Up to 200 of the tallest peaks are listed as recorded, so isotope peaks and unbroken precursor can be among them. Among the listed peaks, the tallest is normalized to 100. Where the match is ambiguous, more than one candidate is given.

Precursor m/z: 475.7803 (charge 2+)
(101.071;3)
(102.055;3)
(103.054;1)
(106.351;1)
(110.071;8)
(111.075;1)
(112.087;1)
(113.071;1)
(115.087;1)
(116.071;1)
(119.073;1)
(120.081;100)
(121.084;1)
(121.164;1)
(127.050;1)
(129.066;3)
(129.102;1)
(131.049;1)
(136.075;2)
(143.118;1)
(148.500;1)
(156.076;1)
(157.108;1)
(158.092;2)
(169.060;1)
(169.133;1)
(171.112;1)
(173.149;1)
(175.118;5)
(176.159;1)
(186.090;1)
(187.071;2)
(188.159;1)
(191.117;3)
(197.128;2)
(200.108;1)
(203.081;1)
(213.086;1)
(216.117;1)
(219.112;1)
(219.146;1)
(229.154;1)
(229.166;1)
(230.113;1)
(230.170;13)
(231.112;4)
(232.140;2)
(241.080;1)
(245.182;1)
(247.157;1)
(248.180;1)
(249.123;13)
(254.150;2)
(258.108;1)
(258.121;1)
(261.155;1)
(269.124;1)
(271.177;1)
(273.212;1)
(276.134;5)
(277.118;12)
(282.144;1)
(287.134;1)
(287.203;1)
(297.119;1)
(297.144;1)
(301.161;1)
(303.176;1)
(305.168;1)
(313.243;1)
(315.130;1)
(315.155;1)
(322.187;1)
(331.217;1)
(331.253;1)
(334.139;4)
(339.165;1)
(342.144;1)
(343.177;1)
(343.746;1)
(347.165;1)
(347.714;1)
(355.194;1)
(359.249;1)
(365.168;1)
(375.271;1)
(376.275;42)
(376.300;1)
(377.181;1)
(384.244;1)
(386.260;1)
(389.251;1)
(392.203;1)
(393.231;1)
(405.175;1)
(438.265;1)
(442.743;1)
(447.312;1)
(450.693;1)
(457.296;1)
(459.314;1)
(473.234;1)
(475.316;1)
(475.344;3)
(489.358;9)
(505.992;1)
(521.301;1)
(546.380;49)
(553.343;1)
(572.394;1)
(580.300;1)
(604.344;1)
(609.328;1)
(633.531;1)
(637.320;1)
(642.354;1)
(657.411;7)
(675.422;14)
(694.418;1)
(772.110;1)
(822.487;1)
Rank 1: GAFEGIK(tmt)
Assignment confidence: 99%
Next best: n/a
Mods: a TMT 6/10/11-plex tag on K7 | Calculated mass: 949.5436 Da | Precursor error: +2.6 ppm | Explained intensity: 77% | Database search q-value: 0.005 | Source protein: Laminin subunit beta-1 (NEMVEDRAFT_v1g187372, A7S9X8) | Observed mass: 949.546 Da
Annotation: 376.275 = y1, 489.358 = y2, 546.380 = y3, 675.422 = y4, 822.487 = y5, 276.134 = b3, 405.175 = b4, 359.249 = y1-17, 657.411 = y4-18, 438.265 = y6-18^2, 258.121 = b3-18, 101.071 = a2, 377.181 = a4, 143.118 = int GI-28, 169.060 = int EG-18, 171.112 = int GI, 187.071 = int EG, 191.117 = int AF-28, 219.112 = int AF, 249.123 = int FE-28, 277.118 = int FE, 334.139 = int FEG, 102.055 = imm(E), 120.081 = imm(F), 230.170 = cleaved tag, 121.084 = imm(F) isotope

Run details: Material from Nematostella vectensis was analysed. Sample details: material: decellularized mesoglea (extracellular matrix). Protein cleavage by trypsin. Spectra were acquired on Q Exactive.